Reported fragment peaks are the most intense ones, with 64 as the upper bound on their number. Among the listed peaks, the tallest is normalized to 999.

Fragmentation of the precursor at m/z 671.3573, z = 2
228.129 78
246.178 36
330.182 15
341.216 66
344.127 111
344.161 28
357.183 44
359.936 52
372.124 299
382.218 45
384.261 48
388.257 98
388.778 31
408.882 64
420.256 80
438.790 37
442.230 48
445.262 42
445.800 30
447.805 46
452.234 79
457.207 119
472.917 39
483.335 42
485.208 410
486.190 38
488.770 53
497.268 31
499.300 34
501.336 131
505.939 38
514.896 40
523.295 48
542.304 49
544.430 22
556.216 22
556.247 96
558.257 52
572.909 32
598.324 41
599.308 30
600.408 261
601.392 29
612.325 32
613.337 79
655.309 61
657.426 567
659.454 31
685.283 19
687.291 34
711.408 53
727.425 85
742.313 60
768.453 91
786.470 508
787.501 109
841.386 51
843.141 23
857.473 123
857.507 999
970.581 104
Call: C[Pyro-carbamidomethyl]DIIAEGVIAAVK (confidence 70%)
Precursor neutral mass: 1340.700 Da
Peak identities: 246.178: y2 | 388.257: y4 | 501.336: y5 | 600.408: y6 | 657.426: y7 | 786.470: y8 | 857.507: y9 | 970.581: y10 | 372.124: b3 | 485.208: b4 | 556.247: b5 | 685.283: b6 | 742.313: b7 | 841.386: b8 | 768.453: y8-H2O | 420.256: y9-H2O++ | 344.127: a3 | 457.207: a4 | 341.216: internal-GVIA

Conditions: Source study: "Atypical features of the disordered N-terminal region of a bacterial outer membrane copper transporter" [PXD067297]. The biological source of the sample is Caulobacter vibrioides NA1000. Digestion was done with trypsin. The peptides were measured on timsTOF Pro.